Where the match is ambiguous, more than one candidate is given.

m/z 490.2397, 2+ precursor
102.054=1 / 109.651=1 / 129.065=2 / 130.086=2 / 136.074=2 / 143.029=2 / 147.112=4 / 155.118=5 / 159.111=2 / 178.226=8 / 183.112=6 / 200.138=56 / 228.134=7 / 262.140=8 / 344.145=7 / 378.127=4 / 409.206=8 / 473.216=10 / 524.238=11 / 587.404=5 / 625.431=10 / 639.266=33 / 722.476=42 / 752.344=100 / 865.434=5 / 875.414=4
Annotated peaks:
mz,ion
147.112,y1 +K
262.140,y2 +D
409.206,y3 +F
524.238,y4 +D
639.266,y5 +D
752.344,y6 +L
865.434,y7 +I
228.134,b2 +NI
130.086,y1-NH3
200.138,a2
344.145,int. LDD
378.127,int. DDF
Potential peptides:
  NILDDFDK - 0.99
Modifications: none; Formula: C43H66N10O16; Calculated mass: 978.4658 Da; Precursor mass error: -1.0 ppm; Cleavages seen: 7 of 7; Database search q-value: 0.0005; Neutral mass: 978.465 Da; Stretches of unproven order: none

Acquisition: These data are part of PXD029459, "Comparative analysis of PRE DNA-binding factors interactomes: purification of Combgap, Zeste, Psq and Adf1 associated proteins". Species of origin: Drosophila melanogaster. S2 nuclear extract immunoprecipitated with antibody-coupled protein A Sepharose, SDS elution, TCA precipitation, SDC reduction/alkylation, trypsin digestion, SDB-RPS StageTip cleanup; nanoLC C18 reverse phase, Orbitrap Fusion Lumos, DDA with HCD. Recorded for this sample: strain: S2 cells; material: nuclear extract; extract: immunoprecipitation eluate. Proteolysis was carried out with trypsin. The data come from Orbitrap Fusion Lumos.